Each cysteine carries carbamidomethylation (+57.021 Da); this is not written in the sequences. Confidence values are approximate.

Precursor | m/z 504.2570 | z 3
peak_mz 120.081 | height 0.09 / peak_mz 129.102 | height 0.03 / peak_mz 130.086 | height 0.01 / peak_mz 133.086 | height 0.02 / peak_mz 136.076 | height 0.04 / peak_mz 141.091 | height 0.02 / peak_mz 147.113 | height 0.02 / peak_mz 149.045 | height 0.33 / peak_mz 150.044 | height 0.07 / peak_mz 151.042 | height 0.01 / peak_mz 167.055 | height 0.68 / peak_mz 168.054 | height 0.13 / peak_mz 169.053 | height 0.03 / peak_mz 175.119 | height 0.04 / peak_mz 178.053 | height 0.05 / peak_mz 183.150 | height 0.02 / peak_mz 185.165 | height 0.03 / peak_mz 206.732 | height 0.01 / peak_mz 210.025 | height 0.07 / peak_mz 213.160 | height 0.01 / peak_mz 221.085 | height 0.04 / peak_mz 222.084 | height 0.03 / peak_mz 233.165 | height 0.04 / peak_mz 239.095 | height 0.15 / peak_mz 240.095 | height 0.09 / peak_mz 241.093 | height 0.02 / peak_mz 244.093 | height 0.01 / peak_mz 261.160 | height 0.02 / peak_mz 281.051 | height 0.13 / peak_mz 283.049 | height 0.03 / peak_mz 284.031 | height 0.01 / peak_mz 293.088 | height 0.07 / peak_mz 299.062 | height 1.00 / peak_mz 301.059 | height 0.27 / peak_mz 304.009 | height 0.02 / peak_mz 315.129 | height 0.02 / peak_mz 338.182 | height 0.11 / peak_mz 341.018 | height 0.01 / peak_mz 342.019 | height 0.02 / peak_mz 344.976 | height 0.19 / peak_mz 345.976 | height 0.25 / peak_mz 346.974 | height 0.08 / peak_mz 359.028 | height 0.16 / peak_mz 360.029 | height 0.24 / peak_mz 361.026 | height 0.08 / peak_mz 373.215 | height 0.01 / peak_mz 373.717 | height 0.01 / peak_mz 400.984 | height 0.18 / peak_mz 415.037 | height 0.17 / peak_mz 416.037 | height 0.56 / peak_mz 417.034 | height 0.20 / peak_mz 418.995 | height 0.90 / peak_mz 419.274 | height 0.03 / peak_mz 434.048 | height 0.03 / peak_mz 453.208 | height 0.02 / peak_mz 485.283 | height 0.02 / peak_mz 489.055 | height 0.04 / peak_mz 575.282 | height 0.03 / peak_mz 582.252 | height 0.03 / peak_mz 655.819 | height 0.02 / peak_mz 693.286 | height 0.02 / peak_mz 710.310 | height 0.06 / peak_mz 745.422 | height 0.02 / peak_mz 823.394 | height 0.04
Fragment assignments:
175.119 y1 +R
338.182 y2 +Y
453.208 y3 +D
582.252 y4 +E
710.310 y5 +Q
823.394 y6 +L
261.160 b2 +FL
575.282 b5 +ANE
693.286 y5-NH3
233.165 a2
120.081 imm. F
136.076 imm. Y
Ranking:
  FLANEILQEDYR: 90%
Mods: none
Molecular formula: C68H103N17O22
Calculated mass: 1509.7464 Da
Error: +1.9 ppm
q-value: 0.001
Protein match: Wee1-like protein kinase 2 (WEE2, P0C1S8)
Protein positions: 399-410
Taxon: Homo sapiens
Measured neutral mass: 1509.749 Da

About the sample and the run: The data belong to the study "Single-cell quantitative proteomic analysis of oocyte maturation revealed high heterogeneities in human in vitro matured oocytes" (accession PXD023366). The sample under study is from Homo sapiens. Conditions of this sample: material: oocyte (single cell); time: metaphase II; treatment: in vitro maturation. The protein sample was treated with trypsin for digestion. How were the spectra acquired? On Q Exactive HF, using HCD.